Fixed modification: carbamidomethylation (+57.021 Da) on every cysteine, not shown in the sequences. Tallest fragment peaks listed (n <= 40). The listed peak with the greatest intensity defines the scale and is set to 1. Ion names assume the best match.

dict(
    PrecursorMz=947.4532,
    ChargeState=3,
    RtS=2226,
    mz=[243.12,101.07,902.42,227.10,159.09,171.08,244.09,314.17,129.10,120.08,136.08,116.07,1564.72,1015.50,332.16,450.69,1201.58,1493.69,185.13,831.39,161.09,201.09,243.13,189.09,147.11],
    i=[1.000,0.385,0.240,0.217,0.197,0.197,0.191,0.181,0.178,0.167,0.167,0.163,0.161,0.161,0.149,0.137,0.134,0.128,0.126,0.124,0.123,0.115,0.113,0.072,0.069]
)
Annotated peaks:
ion	m/z
y1 +K	147.11
y7	831.39
y8 +A	902.42
y9 +I	1015.50
y10 +W	1201.58
y12 +EY	1493.69
y13 +A	1564.72
b2 +ST	189.09
y1-H2O	129.10
b2-H2O	171.08
a2	161.09
internal ALE	314.17
internal M(+15.99)AL	332.16
imm. Q	101.07
imm. Y	136.08
imm. W	159.09
Best candidate: STQDTVM(+15.99)ALEALAEYWIASHTTEEK
ID confidence: 0.90
Chemical formula: C123H190N30O45S; Theoretical neutral mass: 2839.3222 Da; Intensity explained: 54%; Protein match: C4a anaphylatoxin (LOC100059239, A0A9L0R7H5); Location: 1301-1325; Taxon: Equus caballus; Neutral mass: 2839.338 Da; Order taken from the database: S1-T2, Q3-L12, E14-Y15, S19-E24

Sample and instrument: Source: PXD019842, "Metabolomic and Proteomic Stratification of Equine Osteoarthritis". The sample under study is from Equus caballus. Sample conditions: material: synovial fluid; extract: ProteoMiner depleted. The enzyme used for digestion was trypsin. The measurements were made on Q Exactive.